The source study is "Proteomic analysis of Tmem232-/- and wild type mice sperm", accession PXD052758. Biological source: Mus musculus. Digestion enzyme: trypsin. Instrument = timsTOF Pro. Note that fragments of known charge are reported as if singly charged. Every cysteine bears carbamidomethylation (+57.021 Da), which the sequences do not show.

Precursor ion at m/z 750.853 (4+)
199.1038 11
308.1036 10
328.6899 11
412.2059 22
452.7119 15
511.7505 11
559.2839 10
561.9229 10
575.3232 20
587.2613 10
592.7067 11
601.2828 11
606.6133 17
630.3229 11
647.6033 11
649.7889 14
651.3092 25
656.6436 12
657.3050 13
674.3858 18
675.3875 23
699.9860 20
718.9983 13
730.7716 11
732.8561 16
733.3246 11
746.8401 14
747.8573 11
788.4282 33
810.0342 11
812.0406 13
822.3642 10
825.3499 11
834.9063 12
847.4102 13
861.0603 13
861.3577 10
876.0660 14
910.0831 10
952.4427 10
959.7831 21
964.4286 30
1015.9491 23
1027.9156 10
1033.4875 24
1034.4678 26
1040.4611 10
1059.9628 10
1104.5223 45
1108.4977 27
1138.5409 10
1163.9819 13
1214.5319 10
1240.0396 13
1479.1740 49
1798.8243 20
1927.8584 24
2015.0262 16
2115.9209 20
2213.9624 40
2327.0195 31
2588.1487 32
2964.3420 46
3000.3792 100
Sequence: KTFPTVNPSTGEVICQVAEGNKEDVDK + a calcium ion in place of two protons (+37.947 Da) (site open) [toss-up]
Observed mass: 2999.383 Da
Fragment ions:
  328.6899 b6-H2O²⁺
  575.3232 b5
  587.2613 y5-H2O
  674.3858 b6
  746.8401 b14-NH3²⁺
  788.4282 b7
  847.4102 y7
  964.4286 y17²⁺
  1033.4875 y9
  1040.4611 b19-NH3²⁺
  1104.5223 y10
  1927.8584 y17
  2115.9209 y19
  2327.0195 y21